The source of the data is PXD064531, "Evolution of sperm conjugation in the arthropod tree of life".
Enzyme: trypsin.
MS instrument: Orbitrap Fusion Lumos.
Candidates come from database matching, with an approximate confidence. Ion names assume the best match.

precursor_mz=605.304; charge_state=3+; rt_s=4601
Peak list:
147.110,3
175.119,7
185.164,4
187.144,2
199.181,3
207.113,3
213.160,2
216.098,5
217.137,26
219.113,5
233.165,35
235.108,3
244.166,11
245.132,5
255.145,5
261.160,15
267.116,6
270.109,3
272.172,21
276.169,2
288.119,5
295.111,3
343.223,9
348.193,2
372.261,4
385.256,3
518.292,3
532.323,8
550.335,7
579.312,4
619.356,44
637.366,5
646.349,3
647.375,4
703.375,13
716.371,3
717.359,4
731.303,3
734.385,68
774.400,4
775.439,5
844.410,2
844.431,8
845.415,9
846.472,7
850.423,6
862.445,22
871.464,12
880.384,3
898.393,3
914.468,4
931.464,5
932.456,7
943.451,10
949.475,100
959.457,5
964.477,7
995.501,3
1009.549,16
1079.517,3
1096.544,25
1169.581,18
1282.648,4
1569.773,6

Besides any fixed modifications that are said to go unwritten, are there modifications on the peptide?
Yes, as follows: carbamidomethylation on C7.

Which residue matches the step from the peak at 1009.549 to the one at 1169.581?
The step is 160.032; cysteine (C) with carbamidomethylation has residue mass 160.031 and matches it.

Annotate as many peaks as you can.
a2 (217.137) | y9 (1169.581) | y8 (1009.549) | y2 (244.166) | y7 (846.472) | y13 (1569.773) | y6 (775.439) | b2 (245.132) | y5 (647.375) | y3 (372.261) | y10 (1282.648)

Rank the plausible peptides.
MLADTLC[Carbamidomethyl]YAQQFKPK
How sure: near certain, 99%
Runners-up: none found

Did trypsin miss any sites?
None were missed.

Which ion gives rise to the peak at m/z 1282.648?
Assignment for m/z 1282.648: y10, i.e. the last 10 residues (LCYAQQFKPK), charge 1+.

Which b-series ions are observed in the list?
b2.

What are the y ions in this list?
y2, y3, y5, y6, y7, y8, y9, y10 and y13.